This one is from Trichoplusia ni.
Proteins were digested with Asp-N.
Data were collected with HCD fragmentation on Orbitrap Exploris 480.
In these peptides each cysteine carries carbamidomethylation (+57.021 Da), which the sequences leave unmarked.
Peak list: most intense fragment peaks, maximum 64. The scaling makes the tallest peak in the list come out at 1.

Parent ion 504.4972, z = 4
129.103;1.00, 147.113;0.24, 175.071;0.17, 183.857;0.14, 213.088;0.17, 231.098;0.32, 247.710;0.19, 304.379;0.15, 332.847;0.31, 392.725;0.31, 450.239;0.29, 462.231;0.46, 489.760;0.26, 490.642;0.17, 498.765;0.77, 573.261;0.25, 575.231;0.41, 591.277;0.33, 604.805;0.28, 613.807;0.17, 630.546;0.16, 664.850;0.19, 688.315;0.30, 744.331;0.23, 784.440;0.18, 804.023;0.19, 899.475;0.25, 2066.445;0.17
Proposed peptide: DSKEDLTETPN[Deamidated]GRSHSLK, probability 90%
Modified residues: deamidation on N11 | Theoretical neutral mass: 2013.9603 Da | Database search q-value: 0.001 | Source protein: Apolipoprotein D (LOC113503014, A0A7E5WIS6) | Position in protein: 242-259 | Order not fixed by the main ion series: D1-D5, E8-T9, G12-L17
Assignments: 129.103 is y1-H2O | 147.113 is y1 | 175.071 is a2 | 213.088 is int. PN[Deamidated] | 231.098 is int. TE | 332.847 is y9^3+ | 392.725 is y7^2+ | 450.239 is y8^2+ | 489.760 is y9-H2O^2+ | 498.765 is y9^2+ | 575.231 is b5 | 604.805 is y11-H2O^2+ | 613.807 is y11^2+ | 688.315 is b6 | 784.440 is y7 | 899.475 is y8